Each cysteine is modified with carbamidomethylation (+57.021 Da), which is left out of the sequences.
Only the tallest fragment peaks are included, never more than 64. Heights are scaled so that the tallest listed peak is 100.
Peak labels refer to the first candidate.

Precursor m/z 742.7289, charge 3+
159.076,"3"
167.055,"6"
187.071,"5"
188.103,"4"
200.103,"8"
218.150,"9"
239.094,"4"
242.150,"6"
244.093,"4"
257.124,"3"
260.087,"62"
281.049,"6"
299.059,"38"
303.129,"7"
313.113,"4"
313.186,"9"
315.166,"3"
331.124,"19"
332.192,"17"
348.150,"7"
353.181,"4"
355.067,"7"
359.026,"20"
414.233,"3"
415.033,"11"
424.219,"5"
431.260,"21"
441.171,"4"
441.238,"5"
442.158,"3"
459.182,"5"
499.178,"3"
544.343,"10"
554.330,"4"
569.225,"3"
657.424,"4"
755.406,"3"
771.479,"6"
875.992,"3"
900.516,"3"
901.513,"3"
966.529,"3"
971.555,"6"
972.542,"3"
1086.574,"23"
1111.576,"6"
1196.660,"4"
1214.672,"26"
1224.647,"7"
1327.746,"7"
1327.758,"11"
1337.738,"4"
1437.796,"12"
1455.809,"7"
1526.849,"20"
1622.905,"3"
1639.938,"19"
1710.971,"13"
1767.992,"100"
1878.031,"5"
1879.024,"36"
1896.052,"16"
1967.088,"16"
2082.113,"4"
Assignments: {"y2": 218.150, "y3": 332.192, "y4": 431.260, "y5": 544.343, "y6": 657.424, "y8": 900.516, "y9": 971.555, "y10": 1086.574, "y11": 1214.672, "y12": 1327.758, "y13": 1455.809, "y14": 1526.849, "y15": 1639.938, "y16": 1710.971, "y17": 1767.992, "y18": 1896.052, "y19": 1967.088, "y20": 2082.113, "b3": 260.087, "b4": 331.124, "b5": 459.182, "y3-NH3": 315.166, "y4-NH3": 414.233, "y11-H2O": 1196.660, "y13-H2O": 1437.796, "y15-NH3": 1622.905, "y17-NH3++": 875.992, "y18-H2O": 1878.031, "y18-NH3": 1879.024, "b4-H2O": 313.113, "b5-H2O": 441.171, "b5-NH3": 442.158, "b6-NH3": 499.178, "b7-H2O": 569.225, "a4": 303.129, "int(DA-CO)": 159.076, "int(DA)": 187.071, "int(AQ)": 200.103, "int(QL)": 242.150, "int(EN)": 244.093, "int(AQG)": 257.124, "int(LAQ)": 313.186, "y8 isotope": 901.513}
Leading candidate: SGDAQGALAQLKDAENLIVNAK
Assignment confidence: high
Modifications: none | Formula: C94H160N28O34 | Calculated monoisotopic mass: 2225.1652 Da | Precursor error: -0.1 ppm | Taxon: Flavobacterium johnsoniae | Measured neutral mass: 2225.165 Da

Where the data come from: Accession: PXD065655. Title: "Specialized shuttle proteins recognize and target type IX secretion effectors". Sampled organism(s): Flavobacterium johnsoniae. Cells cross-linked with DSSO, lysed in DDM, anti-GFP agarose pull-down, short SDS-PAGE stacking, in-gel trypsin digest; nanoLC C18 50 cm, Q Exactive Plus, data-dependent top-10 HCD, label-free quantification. Conditions of this sample: strain: CJ1827 (streptomycin-resistant derivative of ATCC 17061); material: cell lysate; medium: Casitone Yeast Extract (CYE); extract: anti-GFP co-immunoprecipitation after DSSO cross-linking. Proteolysis was carried out with trypsin. Instrument: Q Exactive Plus. Peaks come from MaxQuant's processed lists, in which most multiply charged fragments are given as 1+.